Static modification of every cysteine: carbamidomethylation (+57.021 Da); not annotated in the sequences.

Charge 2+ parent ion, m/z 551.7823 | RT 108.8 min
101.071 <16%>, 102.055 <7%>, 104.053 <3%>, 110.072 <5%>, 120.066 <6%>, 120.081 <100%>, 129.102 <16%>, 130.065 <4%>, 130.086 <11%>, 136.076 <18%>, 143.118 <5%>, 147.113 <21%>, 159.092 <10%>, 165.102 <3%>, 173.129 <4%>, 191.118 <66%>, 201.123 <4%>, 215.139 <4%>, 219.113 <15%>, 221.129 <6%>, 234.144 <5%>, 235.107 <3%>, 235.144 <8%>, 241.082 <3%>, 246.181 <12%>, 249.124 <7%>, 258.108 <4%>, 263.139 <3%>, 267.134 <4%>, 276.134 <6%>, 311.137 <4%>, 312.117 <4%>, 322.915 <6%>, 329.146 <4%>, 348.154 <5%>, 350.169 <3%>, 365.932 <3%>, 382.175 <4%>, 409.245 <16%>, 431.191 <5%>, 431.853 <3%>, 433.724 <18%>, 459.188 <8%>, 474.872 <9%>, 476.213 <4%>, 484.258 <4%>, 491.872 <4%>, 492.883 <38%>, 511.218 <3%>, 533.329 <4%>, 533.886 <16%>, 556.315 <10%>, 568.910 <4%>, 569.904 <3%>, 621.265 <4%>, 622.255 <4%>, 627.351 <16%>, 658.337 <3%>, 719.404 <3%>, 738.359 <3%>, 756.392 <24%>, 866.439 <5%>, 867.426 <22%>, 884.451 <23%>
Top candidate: AFQEAFYVK
Confidence: 99%
Error: +0.5 ppm | Observed mass: 1101.550 Da | Order not fixed by the main ion series: A1-F2
Ions assigned: 147.113 -> y1, 246.181 -> y2, 409.245 -> y3, 556.315 -> y4, 627.351 -> y5, 756.392 -> y6, 884.451 -> y7, 219.113 -> b2, 476.213 -> b4, 129.102 -> y1-H2O, 130.086 -> y1-NH3, 866.439 -> y7-H2O, 867.426 -> y7-NH3, 433.724 -> y7-H2O++, 459.188 -> b4-NH3, 191.118 -> a2, 235.144 -> int. YV-CO, 258.108 -> int. QE, 263.139 -> int. YV, 276.134 -> int. FQ, 311.137 -> int. FY, 329.146 -> int. QEA, 348.154 -> int. EAF, 382.175 -> int. AFY, 511.218 -> int. EAFY, 101.071 -> imm. Q, 102.055 -> imm. E, 120.081 -> imm. F, 136.076 -> imm. Y

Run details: The specimen is from Homo sapiens. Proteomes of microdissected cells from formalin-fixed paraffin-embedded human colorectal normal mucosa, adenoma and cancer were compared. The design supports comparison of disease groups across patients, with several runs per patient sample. Sample details: material: colorectal tissue, microdissected cells (FFPE); clinical group: cancer. Fragmentation by HCD.